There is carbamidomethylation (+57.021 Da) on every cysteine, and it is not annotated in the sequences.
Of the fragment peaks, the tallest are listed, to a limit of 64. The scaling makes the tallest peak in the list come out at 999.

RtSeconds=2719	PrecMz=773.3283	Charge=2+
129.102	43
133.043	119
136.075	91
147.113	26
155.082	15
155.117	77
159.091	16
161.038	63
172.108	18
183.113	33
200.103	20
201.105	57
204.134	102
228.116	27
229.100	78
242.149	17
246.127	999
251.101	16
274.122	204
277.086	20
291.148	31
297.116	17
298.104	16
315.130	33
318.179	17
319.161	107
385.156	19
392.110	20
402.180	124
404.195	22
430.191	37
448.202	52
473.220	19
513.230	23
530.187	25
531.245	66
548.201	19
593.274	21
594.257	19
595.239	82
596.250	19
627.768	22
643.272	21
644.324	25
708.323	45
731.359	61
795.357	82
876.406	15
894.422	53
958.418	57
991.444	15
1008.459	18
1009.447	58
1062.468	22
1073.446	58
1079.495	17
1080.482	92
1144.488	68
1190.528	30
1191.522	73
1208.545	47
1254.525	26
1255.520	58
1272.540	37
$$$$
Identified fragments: 129.102 [y1-H2O+], 133.043 [a1+], 136.075 [imm Y], 147.113 [y1+], 172.108 [internal-QA-CO], 200.103 [internal-QA], 204.134 [y2+], 242.149 [internal-IQ], 246.127 [a2+], 251.101 [internal-YS], 274.122 [b2+], 277.086 [internal-M[+15.9949]E], 315.130 [internal-QAN[+0.9840]], 319.161 [y3+], 385.156 [b3-NH3+], 392.110 [internal-M[+15.9949]EN[+0.9840]], 402.180 [b3+], 430.191 [y4-H2O+], 448.202 [y4+], 473.220 [b4+], 595.239 [y5+], 627.768 [y11-H2O++], 644.324 [y6-CH4SO+], 708.323 [y6+], 731.359 [y7-CH4SO+], 795.357 [y7+], 894.422 [y8-CH4SO+], 958.418 [y8+], 1009.447 [y9-CH4SO+], 1073.446 [y9+], 1080.482 [y10-CH4SO+], 1144.488 [y10+], 1208.545 [y11-CH4SO+], 1254.525 [y11-H2O+], 1255.520 [y11-NH3+], 1272.540 [y11+]
Best candidate: CIQAN[+0.9840]YSLM[+15.9949]EN[+0.9840]GK (prob. 99%)
Molecular formula: C63H100N16O25S2 | Share of listed intensity explained: 77% | Bond coverage: 11 of 12 | From protein: Apolipoprotein D (APOD, P05090) | Species: Homo sapiens | Residues the ladder does not order: C1-I2

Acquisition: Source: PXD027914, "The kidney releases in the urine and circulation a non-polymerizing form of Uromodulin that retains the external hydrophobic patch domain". The sample was prepared from Homo sapiens. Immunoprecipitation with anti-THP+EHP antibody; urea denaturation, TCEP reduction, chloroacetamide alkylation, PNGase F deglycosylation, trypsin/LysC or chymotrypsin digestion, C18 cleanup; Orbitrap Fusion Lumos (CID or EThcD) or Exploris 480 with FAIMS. Conditions of this sample: material: urine; method: Orbitrap Exploris 480, FAIMS 3 compensation voltages, 180 min gradient. The protease here was trypsin. Fragmentation | HCD.